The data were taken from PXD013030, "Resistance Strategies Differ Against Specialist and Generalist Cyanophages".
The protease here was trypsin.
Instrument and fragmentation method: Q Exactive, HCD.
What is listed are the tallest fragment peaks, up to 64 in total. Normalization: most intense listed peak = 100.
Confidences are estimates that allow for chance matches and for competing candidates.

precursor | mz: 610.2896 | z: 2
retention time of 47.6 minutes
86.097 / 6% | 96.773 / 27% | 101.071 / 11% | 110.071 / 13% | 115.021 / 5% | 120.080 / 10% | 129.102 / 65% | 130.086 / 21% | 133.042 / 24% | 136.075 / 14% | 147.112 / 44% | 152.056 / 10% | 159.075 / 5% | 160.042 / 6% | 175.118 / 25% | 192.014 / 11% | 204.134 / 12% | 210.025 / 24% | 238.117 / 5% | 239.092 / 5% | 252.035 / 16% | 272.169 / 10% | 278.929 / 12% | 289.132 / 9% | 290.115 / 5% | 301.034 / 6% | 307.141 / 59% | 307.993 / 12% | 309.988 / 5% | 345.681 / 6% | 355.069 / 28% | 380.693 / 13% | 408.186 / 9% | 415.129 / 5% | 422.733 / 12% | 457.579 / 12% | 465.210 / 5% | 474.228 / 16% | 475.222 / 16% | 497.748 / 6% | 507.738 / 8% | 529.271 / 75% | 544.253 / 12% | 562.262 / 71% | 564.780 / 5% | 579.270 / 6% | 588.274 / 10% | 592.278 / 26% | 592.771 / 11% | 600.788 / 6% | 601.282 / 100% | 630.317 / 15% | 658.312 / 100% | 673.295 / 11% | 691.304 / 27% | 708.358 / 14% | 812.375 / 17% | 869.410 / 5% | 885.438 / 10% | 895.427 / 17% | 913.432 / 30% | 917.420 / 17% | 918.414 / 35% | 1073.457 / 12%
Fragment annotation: 129.10 is y1-H2O, 130.09 is y1-NH3, 133.04 is immonium C(cam), 147.11 is y1, 159.08 is int(TG), 289.13 is y2-H2O, 290.12 is y2-NH3, 307.14 is y2, 408.19 is y3, 465.21 is y4, 529.27 is b5, 544.25 is y5-H2O, 562.26 is y5, 601.28 is precursor-H2O^2+, 630.32 is a6, 658.31 is b6, 673.30 is y6-H2O, 691.30 is y6, 885.44 is a9, 895.43 is b9-H2O, 913.43 is b9, 1073.46 is b10
Proposed peptides: {"RVTGDEPGTC(+57.02)K": 0.99}
Modifications: carbamidomethylation on C10 | Elemental formula: C48H82N16O19S | Calculated monoisotopic mass: 1218.5663 Da | Error: -1.3 ppm | Share of listed intensity explained: 58% | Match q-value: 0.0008 | Peptide ends: one end was not made by the enzyme